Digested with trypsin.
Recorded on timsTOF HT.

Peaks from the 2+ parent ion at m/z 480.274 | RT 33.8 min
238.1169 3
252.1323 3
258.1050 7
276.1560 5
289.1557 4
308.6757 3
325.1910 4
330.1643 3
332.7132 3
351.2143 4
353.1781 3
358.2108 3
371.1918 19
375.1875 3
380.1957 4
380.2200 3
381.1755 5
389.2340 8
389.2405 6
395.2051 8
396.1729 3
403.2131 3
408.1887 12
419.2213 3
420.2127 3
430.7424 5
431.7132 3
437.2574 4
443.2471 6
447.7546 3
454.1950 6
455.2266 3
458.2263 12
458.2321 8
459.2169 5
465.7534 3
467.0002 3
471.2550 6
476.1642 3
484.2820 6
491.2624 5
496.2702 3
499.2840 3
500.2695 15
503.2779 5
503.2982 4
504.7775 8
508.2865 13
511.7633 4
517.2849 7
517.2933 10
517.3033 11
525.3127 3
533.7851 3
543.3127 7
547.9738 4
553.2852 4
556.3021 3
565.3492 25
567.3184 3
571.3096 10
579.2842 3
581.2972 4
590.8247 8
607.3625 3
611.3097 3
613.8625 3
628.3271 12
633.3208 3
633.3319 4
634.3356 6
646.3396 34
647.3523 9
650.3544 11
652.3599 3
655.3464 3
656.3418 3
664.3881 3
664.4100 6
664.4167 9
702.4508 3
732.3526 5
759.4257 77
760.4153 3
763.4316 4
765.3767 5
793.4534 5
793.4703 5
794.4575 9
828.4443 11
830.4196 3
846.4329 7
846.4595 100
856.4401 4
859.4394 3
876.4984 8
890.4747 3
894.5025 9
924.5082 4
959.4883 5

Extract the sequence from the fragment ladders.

The neutral mass calculated from the precursor m/z 480.274 and charge 2+ is 958.533 Da.

y ions in order from the C-terminus, measured from water plus a proton (19.018):
y2 276.1560: +257.1382 = a gap that fits E + K, or R + T (order open)
y3 389.2405: +113.0845 = L/I
y4 517.2933: +128.0528 = Q
y5 646.3396: +129.0463 = E
y6 759.4257: +113.0861 = L/I
y7 846.4595: +87.0338 = S
From the end of the y ladder to the whole peptide (MH+): 113.08 = L/I

Stepping through the b ions from the N-terminus, beginning from a proton (1.007):
b ion 443.2471: +442.2398 = an unread stretch
b ion 571.3096: +128.0625 = Q
End of the b ladder to MH+ - H2O: 370.22 = an unread stretch

So far the sequence reads LSLEQL(257.1382 Da), with masses in place of the unread parts. L stands for leucine or isoleucine, which have the same mass.

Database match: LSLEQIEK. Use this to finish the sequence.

EK accounts for the 257.1382 gap (calc. 257.138).
Peptide mass: 958.534 Da (calculated).

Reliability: 0.99
Peak labels: 846.4595 y7 | 759.4257 y6 | 646.3396 y5 | 371.1918 int LEQ | 500.2695 y4-17 | 628.3271 y5-18 | 458.2263 int SLEQ | 828.4443 y7-18 | 517.2933 y4 | 571.3096 b5 | 543.3127 a5 | 389.2405 y3 | 443.2471 b4 | 276.1560 y2 | 380.2200 y6^2+ | 499.2840 y4-18 | 330.1643 int SLE
Likely interfering peptide: KEHLVEATNTEVKVYR [z=4] - 395.2051 b3 | 508.2865 b4 | 565.3492 y4 | 664.4167 y5 | 793.4534 y6 | 894.5025 y7